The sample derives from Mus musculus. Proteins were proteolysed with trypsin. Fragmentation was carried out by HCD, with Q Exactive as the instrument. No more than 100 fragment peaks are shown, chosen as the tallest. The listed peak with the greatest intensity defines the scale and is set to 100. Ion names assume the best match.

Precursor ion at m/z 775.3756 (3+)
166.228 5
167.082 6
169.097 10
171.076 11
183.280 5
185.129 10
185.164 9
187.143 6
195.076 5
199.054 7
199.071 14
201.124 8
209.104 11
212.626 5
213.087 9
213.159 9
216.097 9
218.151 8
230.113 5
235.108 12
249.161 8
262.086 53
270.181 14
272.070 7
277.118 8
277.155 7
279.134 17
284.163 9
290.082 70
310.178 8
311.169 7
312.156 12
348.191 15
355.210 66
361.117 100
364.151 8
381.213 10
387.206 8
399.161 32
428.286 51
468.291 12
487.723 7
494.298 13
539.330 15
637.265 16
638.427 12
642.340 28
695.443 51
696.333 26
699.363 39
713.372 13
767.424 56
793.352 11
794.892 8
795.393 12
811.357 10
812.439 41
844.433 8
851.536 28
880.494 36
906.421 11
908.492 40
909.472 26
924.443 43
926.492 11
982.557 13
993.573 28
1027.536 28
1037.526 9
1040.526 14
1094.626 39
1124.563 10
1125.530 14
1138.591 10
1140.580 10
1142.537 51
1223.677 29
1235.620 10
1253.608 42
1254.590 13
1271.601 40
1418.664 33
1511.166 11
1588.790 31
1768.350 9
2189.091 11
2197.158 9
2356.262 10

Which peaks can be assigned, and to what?
* 185.13 = int AI
* 185.16 = int LV-CO
* 201.12 = y2-NH3
* 209.10 = int HA
* 213.16 = int LV
* 216.10 = int TN
* 218.15 = y2
* 235.11 = int AY
* 249.16 = int YL-CO
* 262.09 = a2
* 270.18 = int LVG
* 272.07 = b2-H2O
* 277.12 = int FE
* 277.16 = int YL
* 290.08 = b2
* 348.19 = int AYL
* 355.21 = y3
* 361.12 = b3
* 364.15 = int EAY
* 468.29 = y4
* 539.33 = y5
* 637.27 = b5
* 699.36 = y6
* 793.35 = b7
* 794.89 = y14^2
* 795.39 = y14^2 iso1
* 812.44 = y7
* 844.43 = y15^2
* 909.47 = y8-NH3
* 926.49 = y8
* 1027.54 = y9
* 1124.56 = y10-H2O
* 1125.53 = y10-NH3
* 1253.61 = y11-H2O
* 1254.59 = y11-NH3
* 1271.60 = y11
* 1418.66 = y12
* 1588.79 = y14

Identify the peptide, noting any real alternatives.
C[+57.0215]EAYLVGLFEDTNLC[+57.0215]AIHAK - secure, 99%

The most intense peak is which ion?
m/z 361.117 is due to b3, that is, the first 3 residues (CEA), charge 1+.

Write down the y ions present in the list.
y2, y3, y4, y5, y6, y7, y8, y9, y11, y12, y14 and y15.

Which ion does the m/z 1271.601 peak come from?
m/z 1271.601 represents y11, namely the last 11 residues (EDTNLCAIHAK), charge 1+.